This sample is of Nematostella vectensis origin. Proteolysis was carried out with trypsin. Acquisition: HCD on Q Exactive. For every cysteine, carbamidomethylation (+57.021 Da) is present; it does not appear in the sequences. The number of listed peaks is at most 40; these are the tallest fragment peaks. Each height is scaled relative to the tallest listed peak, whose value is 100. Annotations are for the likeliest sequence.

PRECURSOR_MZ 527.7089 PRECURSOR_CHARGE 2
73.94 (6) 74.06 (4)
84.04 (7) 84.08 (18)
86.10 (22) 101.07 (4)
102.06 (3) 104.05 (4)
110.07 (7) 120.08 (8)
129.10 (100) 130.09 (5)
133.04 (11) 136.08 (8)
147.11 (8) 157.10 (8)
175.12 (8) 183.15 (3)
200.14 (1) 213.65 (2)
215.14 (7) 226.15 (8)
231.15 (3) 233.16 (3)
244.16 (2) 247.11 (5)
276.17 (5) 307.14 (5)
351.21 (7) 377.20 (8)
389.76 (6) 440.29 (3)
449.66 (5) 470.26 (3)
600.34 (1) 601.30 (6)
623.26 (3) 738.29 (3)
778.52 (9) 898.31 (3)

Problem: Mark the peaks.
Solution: y1 = 147.11 | y2 = 307.14 | y5 = 623.26 | y6 = 738.29 | y7 = 898.31 | y7^2 = 449.66 | b2 = 157.10 | y1-17 = 130.09 | a2 = 129.10 | K-17 immonium = 84.08 | C(cam) immonium = 133.04

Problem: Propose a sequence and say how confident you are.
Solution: GVCDCGVCK, probability 0.99